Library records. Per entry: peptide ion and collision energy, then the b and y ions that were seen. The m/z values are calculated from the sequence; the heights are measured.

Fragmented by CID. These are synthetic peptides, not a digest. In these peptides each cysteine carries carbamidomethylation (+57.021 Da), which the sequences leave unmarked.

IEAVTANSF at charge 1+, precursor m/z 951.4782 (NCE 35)
1) 314.171:11 [b3+]
2) 367.161:8 [y3+]
3) 413.239:7 [b4+]
4) 438.198:5 [y4+]
5) 514.287:18 [b5+]
6) 539.246:66 [y5+]
7) 585.324:72 [b6+]
8) 638.314:25 [y6+]
9) 699.367:49 [b7+]
10) 709.352:32 [y7+]
11) 786.399:100 [b8+]
12) 838.394:2 [y8+]

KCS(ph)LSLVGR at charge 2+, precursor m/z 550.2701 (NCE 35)
1) 175.119:3 [y1+]
2) 232.140:8 [y2+]
3) 266.166:2 [y5++]
4) 289.133:6 [b2+]
5) 331.209:6 [y3+]
6) 385.169:2 [b6++]
7) 406.207:1 [y7++]
8) 434.704:2 [b7++]
9) 444.293:7 [y4+]
10) 456.131:100 [b3+]
11) 463.214:3 [b8++]
12) 486.223:9 [y8++]
13) 531.325:18 [y5+]
14) 644.409:12 [y6+]
15) 656.247:2 [b5+]
16) 769.331:2 [b6+]
17) 811.407:5 [y7+]
18) 868.400:5 [b7+]
19) 925.421:1 [b8+]
20) 971.438:9 [y8+]

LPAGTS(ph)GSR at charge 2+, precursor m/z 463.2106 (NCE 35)
1) 175.119:7 [y1+]
2) 211.144:9 [b2+]
3) 282.181:4 [b3+]
4) 294.113:1 [y5++]
5) 319.172:8 [y3+]
6) 339.203:3 [b4+]
7) 358.142:35 [y7++]
8) 406.669:100 [y8++]
9) 440.250:5 [b5+]
10) 486.171:2 [y4+]
11) 587.219:4 [y5+]
12) 607.249:2 [b6+]
13) 644.240:9 [y6+]
14) 664.270:1 [b7+]
15) 715.277:22 [y7+]
16) 812.330:5 [y8+]

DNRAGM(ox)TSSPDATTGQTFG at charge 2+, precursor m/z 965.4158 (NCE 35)
1) 324.155:4 [y3+]
2) 386.178:6 [b3+]
3) 452.214:2 [y4+]
4) 457.215:7 [b4+]
5) 509.235:4 [y5+]
6) 514.237:3 [b5+]
7) 517.222:4 [b10++]
8) 574.735:1 [b11++]
9) 610.283:14 [y6+]
10) 660.778:1 [b13++]
11) 661.272:18 [b6+]
12) 711.331:22 [y7+]
13) 739.812:5 [b15++]
14) 762.320:19 [b7+]
15) 782.368:11 [y8+]
16) 803.842:19 [b16++]
17) 849.352:42 [b8+]
18) 850.881:23 [y17++]
19) 854.366:67 [b17++]
20) 897.395:14 [y9+]
21) 907.902:24 [y18++]
22) 927.900:78 [b18++]
23) 936.384:100 [b9+]
24) 994.448:81 [y10+]
25) 1033.437:3 [b10+]
26) 1081.480:30 [y11+]
27) 1148.464:24 [b11+]
28) 1168.512:10 [y12+]
29) 1219.501:38 [b12+]
30) 1269.559:10 [y13+]
31) 1320.548:40 [b13+]
32) 1416.595:2 [y14+]
33) 1421.596:25 [b14+]
34) 1473.616:6 [y15+]
35) 1478.618:8 [b15+]
36) 1544.653:7 [y16+]
37) 1606.676:11 [b16+]

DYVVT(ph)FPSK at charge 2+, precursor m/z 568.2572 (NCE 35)
1) 234.145:2 [y2+]
2) 279.098:68 [b2+]
3) 331.198:15 [y3+]
4) 378.166:57 [b3+]
5) 379.678:3 [y6++]
6) 429.212:13 [y7++]
7) 477.234:19 [b4+]
8) 478.266:17 [y4+]
9) 510.744:6 [y8++]
10) 659.280:40 [y5+]
11) 758.348:100 [y6+]
12) 805.317:4 [b6+]
13) 857.417:76 [y7+]
14) 989.402:3 [b8+]

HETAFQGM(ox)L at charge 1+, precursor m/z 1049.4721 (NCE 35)
1) 336.159:2 [y3+]
2) 368.156:3 [b3+]
3) 439.194:14 [b4+]
4) 464.217:8 [y4+]
5) 586.262:50 [b5+]
6) 611.286:29 [y5+]
7) 682.323:9 [y6+]
8) 714.321:100 [b6+]
9) 771.342:43 [b7+]
10) 783.371:35 [y7+]
11) 912.413:8 [y8+]
12) 918.377:71 [b8+]

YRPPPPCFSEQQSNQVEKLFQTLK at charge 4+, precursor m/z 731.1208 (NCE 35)
1) 257.642:4 [b4++]
2) 306.169:8 [b5++]
3) 318.689:1 [y5++]
4) 320.172:14 [b2+]
5) 354.695:10 [b6++]
6) 361.245:3 [y3+]
7) 369.225:2 [y9+++]
8) 375.231:2 [y6++]
9) 411.912:2 [y10+++]
10) 417.224:8 [b3+]
11) 434.710:27 [b7++]
12) 439.279:2 [y7++]
13) 489.303:4 [y4+]
14) 508.245:37 [b8++]
15) 514.277:5 [b4+]
16) 521.623:5 [y13+++]
17) 551.761:17 [b9++]
18) 553.334:7 [y9++]
19) 564.309:8 [y14+++]
20) 607.323:17 [y15+++]
21) 611.330:6 [b5+]
22) 616.282:45 [b10++]
23) 617.364:16 [y10++]
24) 636.372:22 [y5+]
25) 674.385:22 [y11++]
26) 680.311:44 [b11++]
27) 685.357:24 [y17+++]
28) 708.383:13 [b6+]
29) 717.901:44 [y12++]
30) 725.009:2 [b18+++]
31) 744.340:15 [b12++]
32) 749.456:4 [y6+]
33) 762.704:5 [b19+++]
34) 771.051:6 [y19+++]
35) 781.930:56 [y13++]
36) 803.402:15 [y20+++]
37) 811.727:8 [b20+++]
38) 835.753:6 [y21+++]
39) 844.878:5 [b14++]
40) 845.960:79 [y14++]
41) 854.413:10 [b21+++]
42) 868.413:100 [b7+]
43) 877.551:9 [y7+]
44) 888.095:6 [b22+++]
45) 908.907:8 [b15++]
46) 910.481:41 [y15++]
47) 920.138:6 [y23+++]
48) 925.790:7 [b23+++]
49) 953.997:85 [y16++]
50) 958.441:6 [b16++]
51) 1006.593:2 [y8+]
52) 1015.482:11 [b8+]
53) 1022.963:6 [b17++]
54) 1027.531:71 [y17++]
55) 1087.010:3 [b18++]
56) 1102.514:3 [b9+]
57) 1105.662:2 [y9+]
58) 1107.547:11 [y18++]
59) 1156.073:25 [y19++]
60) 1204.599:1 [y20++]
61) 1217.086:3 [b20++]
62) 1231.556:5 [b10+]

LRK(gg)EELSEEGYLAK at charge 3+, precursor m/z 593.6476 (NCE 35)
1) 218.150:9 [y2+]
2) 270.192:7 [b2+]
3) 321.190:4 [b4++]
4) 331.234:11 [y3+]
5) 340.684:2 [y6++]
6) 385.711:16 [b5++]
7) 405.206:8 [y7++]
8) 442.253:100 [b6++]
9) 448.722:17 [y8++]
10) 485.769:54 [b7++]
11) 494.297:12 [y4+]
12) 505.264:17 [y9++]
13) 512.330:4 [b3+]
14) 550.291:62 [b8++]
15) 551.319:72 [y5+]
16) 569.785:5 [y10++]
17) 614.812:44 [b9++]
18) 634.306:3 [y11++]
19) 641.373:8 [b4+]
20) 643.323:7 [b10++]
21) 680.361:77 [y6+]
22) 724.854:17 [b11++]
23) 755.375:5 [y12++]
24) 770.416:31 [b5+]
25) 781.396:17 [b12++]
26) 809.404:65 [y7+]
27) 816.915:26 [b13++]
28) 833.426:16 [y13++]
29) 883.500:27 [b6+]
30) 896.436:94 [y8+]
31) 970.532:6 [b7+]
32) 1009.520:13 [y9+]
33) 1099.574:2 [b8+]
34) 1138.563:1 [y10+]

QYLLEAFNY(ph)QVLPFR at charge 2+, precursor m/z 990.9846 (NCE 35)
1) 322.187:3 [y2+]
2) 405.213:5 [b3+]
3) 419.240:100 [y3+]
4) 501.744:8 [y7++]
5) 518.297:5 [b4+]
6) 532.324:50 [y4+]
7) 558.766:1 [y8++]
8) 631.393:9 [y5+]
9) 632.300:3 [y9++]
10) 647.340:4 [b5+]
11) 718.377:5 [b6+]
12) 732.340:9 [y11++]
13) 759.451:5 [y6+]
14) 788.882:8 [y12++]
15) 845.424:10 [y13++]
16) 865.445:6 [b7+]
17) 926.955:6 [y14++]
18) 979.488:3 [b8+]
19) 1002.481:6 [y7+]
20) 1116.524:24 [y8+]
21) 1222.518:4 [b9+]
22) 1263.592:21 [y9+]
23) 1334.629:28 [y10+]
24) 1350.577:4 [b10+]
25) 1449.645:17 [b11+]
26) 1463.672:13 [y11+]
27) 1562.729:39 [b12+]
28) 1576.756:7 [y12+]
29) 1689.840:2 [y13+]
30) 1806.850:3 [b14+]

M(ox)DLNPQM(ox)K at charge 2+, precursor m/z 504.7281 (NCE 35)
1) 263.070:35 [b2+]
2) 294.148:9 [y2+]
3) 317.155:3 [y5++]
4) 373.697:4 [y6++]
5) 376.154:45 [b3+]
6) 422.207:3 [y3+]
7) 490.197:65 [b4+]
8) 519.260:100 [y4+]
9) 587.249:3 [b5+]
10) 633.302:73 [y5+]
11) 715.308:4 [b6+]
12) 746.387:31 [y6+]
13) 861.413:5 [y7+]
14) 862.343:8 [b7+]

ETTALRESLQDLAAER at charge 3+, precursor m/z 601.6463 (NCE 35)
1) 175.119:2 [y1+]
2) 231.098:1 [b2+]
3) 280.164:2 [y5++]
4) 304.162:7 [y2+]
5) 332.145:1 [b3+]
6) 337.677:2 [y6++]
7) 375.199:45 [y3+]
8) 401.706:16 [y7++]
9) 403.182:2 [b4+]
10) 444.725:3 [b8++]
11) 446.236:100 [y4+]
12) 458.248:6 [y8++]
13) 501.267:8 [b9++]
14) 516.266:8 [b5+]
15) 559.320:18 [y5+]
16) 565.296:11 [b10++]
17) 566.286:16 [y10++]
18) 622.810:16 [b11++]
19) 644.336:30 [y11++]
20) 672.367:2 [b6+]
21) 674.347:48 [y6+]
22) 679.352:27 [b12++]
23) 700.878:15 [y12++]
24) 714.870:22 [b13++]
25) 736.397:34 [y13++]
26) 750.389:5 [b14++]
27) 786.921:27 [y14++]
28) 801.410:6 [b7+]
29) 802.405:35 [y7+]
30) 814.910:7 [b15++]
31) 837.444:6 [y15++]
32) 888.442:2 [b8+]
33) 915.489:4 [y8+]
34) 1001.526:4 [b9+]
35) 1002.521:2 [y9+]